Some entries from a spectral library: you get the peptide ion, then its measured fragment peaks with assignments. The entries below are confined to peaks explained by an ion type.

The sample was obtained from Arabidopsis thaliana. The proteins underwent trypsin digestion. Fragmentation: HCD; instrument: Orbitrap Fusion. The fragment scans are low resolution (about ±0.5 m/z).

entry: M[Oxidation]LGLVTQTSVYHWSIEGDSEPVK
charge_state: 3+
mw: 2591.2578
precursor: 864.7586
peaks:
  233.20: 100  # a2
  261.09: 91  # b2
  1032.24: 70  # y18^2
  343.28: 66  # y3
  318.22: 66  # b3
  1060.66: 41  # y10
  1246.86: 38  # y11
  431.31: 31  # b4
  731.51: 29  # y7
  1138.54: 28  # y20^2
  1247.82: 26  # y11 iso1
  1081.66: 25  # y19^2
  559.51: 25  # y5
  1383.95: 24  # y12
  1384.86: 21  # y12 iso1
  1061.69: 21  # y10 iso1
  973.56: 20  # y9
  403.35: 19  # a4
  860.62: 16  # b8 or y8
  530.42: 14  # b5
  692.47: 13  # y12^2
Est. probability: 99%